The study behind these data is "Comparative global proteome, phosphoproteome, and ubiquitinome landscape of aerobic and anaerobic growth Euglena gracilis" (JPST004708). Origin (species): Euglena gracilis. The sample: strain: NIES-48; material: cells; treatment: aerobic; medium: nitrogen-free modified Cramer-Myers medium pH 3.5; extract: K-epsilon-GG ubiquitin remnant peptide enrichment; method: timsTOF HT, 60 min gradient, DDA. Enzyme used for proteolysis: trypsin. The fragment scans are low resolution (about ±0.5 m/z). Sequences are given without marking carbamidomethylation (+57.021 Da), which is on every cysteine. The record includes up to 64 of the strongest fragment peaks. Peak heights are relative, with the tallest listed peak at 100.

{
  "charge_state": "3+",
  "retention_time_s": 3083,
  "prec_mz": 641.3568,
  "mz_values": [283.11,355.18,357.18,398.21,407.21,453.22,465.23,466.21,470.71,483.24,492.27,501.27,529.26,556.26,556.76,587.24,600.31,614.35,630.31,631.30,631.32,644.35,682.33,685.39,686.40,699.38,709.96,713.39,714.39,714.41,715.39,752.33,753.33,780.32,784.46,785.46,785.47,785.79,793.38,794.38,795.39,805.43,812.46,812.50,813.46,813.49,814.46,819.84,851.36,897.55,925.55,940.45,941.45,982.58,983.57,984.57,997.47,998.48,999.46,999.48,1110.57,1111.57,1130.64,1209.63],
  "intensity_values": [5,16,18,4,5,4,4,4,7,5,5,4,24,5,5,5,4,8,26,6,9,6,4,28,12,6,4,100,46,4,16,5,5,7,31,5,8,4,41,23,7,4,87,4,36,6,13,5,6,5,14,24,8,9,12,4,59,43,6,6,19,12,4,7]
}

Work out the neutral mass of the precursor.
Mass (neutral) 1921.049 Da, computed as (m/z − 1.00728) × 3.

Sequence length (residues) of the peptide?
Its length is 17 residues.

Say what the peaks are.
y3 (355.18); y4 (483.24); y5 (630.31); y6 (793.38); y7 (940.45); y7^2+ (470.71); y8 (997.47); y9 (1110.57); y10 (1209.63); b4 (398.21); b5 (529.26); b7 (713.39); b7^2+ (357.18); b8 (812.46); b9 (925.55); b10 (982.58); b14^2+ (784.46); y4-17 (466.21); a5 (501.27); a6 (614.35); a7 (685.39); y5 13C (631.30); b7 13C (714.39); y6 13C (794.38); y7 13C (941.45); y8 13C (998.48); y9 13C (1111.57)

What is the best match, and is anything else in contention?
GRLAMIAVLGFYFQHAK
Match confidence: 0.99

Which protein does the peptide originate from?
Chloroplast light-harvesting complex I protein (Lhca9, A8HPE0), residues 114 to 130.

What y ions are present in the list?
y3, y4, y5, y6, y7, y8, y9 and y10.